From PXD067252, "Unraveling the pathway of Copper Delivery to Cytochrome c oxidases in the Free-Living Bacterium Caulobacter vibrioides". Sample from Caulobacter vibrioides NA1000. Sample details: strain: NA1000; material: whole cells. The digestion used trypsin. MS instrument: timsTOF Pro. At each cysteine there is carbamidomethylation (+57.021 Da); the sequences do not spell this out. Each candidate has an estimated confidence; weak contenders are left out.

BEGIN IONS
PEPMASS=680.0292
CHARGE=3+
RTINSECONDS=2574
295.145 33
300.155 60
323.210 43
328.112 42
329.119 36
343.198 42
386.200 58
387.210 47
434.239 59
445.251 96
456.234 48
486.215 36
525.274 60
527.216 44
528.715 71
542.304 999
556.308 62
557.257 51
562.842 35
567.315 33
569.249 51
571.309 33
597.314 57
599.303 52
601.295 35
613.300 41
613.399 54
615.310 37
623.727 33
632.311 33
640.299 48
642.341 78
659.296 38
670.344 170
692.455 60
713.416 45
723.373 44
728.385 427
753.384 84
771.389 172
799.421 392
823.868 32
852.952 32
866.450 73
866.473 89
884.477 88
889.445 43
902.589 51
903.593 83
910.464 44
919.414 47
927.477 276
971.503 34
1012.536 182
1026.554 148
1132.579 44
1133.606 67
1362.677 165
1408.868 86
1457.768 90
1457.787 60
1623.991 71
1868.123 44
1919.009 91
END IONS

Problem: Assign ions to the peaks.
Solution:
mz,ion
445.251,y4
542.304,y5
728.385,y6
799.421,y7
927.477,y8
1026.554,y9
300.155,b3
486.215,b5
599.303,b6
670.344,b7
771.389,b8
884.477,b9
1012.536,b10
525.274,y5-NH3
753.384,b8-H2O
571.309,a6
642.341,a7
343.198,int. TLQ

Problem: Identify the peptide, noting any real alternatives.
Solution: LGEDALATLQVQAWPGNVR - high, 99%

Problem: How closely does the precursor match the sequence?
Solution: Taking 680.0287 as the calculated m/z, the error equals +0.7 ppm.

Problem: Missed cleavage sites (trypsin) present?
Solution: Zero.